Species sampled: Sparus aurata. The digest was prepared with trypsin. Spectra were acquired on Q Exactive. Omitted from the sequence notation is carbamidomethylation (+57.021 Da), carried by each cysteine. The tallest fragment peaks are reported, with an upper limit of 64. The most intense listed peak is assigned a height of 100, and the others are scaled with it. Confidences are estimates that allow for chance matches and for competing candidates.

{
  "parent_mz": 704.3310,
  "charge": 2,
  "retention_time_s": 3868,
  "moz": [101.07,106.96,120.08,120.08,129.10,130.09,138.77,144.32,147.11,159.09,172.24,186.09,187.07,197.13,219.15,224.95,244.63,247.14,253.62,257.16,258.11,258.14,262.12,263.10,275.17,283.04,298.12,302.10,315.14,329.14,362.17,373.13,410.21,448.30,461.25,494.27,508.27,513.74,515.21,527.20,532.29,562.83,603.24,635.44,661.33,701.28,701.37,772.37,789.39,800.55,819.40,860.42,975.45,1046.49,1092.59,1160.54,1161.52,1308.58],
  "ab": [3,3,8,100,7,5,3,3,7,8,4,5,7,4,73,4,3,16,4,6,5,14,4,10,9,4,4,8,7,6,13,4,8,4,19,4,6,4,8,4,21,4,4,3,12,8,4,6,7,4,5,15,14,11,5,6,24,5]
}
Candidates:
- VFN[+0.9840]ADAQEAWQK - 99%
Precursor mass error: +0.6 ppm
Backbone bonds with an ion: 11 of 11
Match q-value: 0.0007
Source protein: Ba1 globin, like (HBE1, A0A671UR14)
Assignments: immonium Q 101.07; immonium F 120.08; y1-H2O 129.10; y1-NH3 130.09; y1 147.11; immonium W 159.09; int(N[+0.9840]A) 187.07; a2 219.15; b2 247.14; y2-H2O 257.16; int(QE) 258.11; y2-NH3 258.14; int(FN[+0.9840]) 263.10; y2 275.17; int(N[+0.9840]AD) 302.10; int(WQ) 315.14; int(AQE) 329.14; b3 362.17; int(N[+0.9840]ADA) 373.13; y3 461.25; y4 532.29; y5 661.33; y6-NH3 772.37; y6 789.39; y7 860.42; y8 975.45; y9 1046.49; y10 1161.52; y11 1308.58